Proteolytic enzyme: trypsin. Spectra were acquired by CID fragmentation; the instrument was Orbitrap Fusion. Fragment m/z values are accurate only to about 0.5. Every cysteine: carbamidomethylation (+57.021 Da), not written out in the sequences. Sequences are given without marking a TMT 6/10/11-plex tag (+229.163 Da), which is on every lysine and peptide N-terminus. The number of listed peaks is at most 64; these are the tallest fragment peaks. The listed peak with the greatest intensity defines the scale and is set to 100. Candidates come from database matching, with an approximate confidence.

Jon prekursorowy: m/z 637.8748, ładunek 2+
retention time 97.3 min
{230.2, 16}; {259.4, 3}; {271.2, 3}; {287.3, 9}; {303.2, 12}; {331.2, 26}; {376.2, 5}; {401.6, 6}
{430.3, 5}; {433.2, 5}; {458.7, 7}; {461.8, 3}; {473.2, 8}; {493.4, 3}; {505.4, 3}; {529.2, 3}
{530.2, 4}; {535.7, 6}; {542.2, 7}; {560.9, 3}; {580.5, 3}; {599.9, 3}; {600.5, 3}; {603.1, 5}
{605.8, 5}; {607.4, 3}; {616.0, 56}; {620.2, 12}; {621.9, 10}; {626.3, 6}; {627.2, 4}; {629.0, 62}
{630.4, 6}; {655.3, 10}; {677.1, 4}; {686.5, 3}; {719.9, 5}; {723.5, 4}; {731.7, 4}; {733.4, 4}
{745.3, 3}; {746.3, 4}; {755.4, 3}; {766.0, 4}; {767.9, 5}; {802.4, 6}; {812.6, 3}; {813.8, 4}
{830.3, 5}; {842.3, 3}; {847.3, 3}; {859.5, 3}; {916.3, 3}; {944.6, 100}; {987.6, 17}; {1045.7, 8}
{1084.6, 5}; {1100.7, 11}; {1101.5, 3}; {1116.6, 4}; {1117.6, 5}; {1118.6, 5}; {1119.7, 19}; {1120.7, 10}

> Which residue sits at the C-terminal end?
R, that is, arginine.

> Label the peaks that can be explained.
y2-NH3	271.2
a1	303.2
b1	331.2
y5	473.2
b3	542.2
y6	620.2
parent-H2O^2+	629.0
b4	655.3
y7	733.4
b5	802.4
y8-NH3	830.3
y8	847.3
b6	859.5
y9	944.6
b8	987.6
b9	1100.7
b9 M+1	1101.5

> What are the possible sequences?
TPNLFGGAIR
ID confidence: 0.99
Alternatives: nothing close

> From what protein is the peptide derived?
DExH-box ATP-dependent RNA helicase DExH14 (PAPYR_865, A0ABQ8UVX9), residues 1814 to 1823.

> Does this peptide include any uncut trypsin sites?
Missed cleavages: none.

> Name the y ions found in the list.
y5, y6, y7, y8 and y9.